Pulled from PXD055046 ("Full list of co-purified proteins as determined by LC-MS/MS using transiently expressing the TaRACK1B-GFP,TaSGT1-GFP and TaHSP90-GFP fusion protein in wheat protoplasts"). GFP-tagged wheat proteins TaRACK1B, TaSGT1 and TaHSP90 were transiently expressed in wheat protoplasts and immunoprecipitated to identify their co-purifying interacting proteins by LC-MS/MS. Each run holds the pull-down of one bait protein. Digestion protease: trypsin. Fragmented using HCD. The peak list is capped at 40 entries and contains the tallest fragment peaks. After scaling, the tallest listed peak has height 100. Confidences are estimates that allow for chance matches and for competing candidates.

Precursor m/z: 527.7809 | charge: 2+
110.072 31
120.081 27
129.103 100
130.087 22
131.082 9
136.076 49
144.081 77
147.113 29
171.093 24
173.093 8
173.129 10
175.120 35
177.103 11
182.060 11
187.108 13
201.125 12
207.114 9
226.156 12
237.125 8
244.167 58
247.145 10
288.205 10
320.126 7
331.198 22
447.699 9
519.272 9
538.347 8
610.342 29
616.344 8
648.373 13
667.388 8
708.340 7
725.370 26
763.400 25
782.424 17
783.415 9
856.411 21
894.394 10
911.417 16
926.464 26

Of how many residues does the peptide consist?
It contains 9 residues.

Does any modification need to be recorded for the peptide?
No modification to report.

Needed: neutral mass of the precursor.
Taking the proton mass 1.00728 off the m/z and then multiplying by 2 gives 1053.547 Da.

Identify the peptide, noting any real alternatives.
KYDGFLSPK
Certainty: very strong, 99%

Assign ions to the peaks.
y1 (147.113) | y2 (244.167) | y3 (331.198) | y6 (648.373) | y7 (763.400) | y8 (926.464) | y1-18 (129.103) | y1-17 (130.087) | y2-18 (226.156) | precursor-17^2 (519.272) | int DGF (320.126) | imm. F (120.081) | imm. Y (136.076)

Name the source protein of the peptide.
4-hydroxy-7-methoxy-3-oxo-3,4-dihydro-2H-1,4-benzoxazin-2-yl glucosidebeta-D-glucosidase (CFC21_056368, A0A9R1KB18), residues 206 to 214; number of other genes with the same peptide: 4.

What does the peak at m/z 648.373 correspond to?
The peak at m/z 648.373 is assigned to y6, which represents the last 6 residues (GFLSPK), charge 1+.

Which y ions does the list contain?
y1, y2, y3, y6, y7 and y8.

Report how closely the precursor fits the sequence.
Theoretical m/z 527.7820; mass error -2.1 ppm.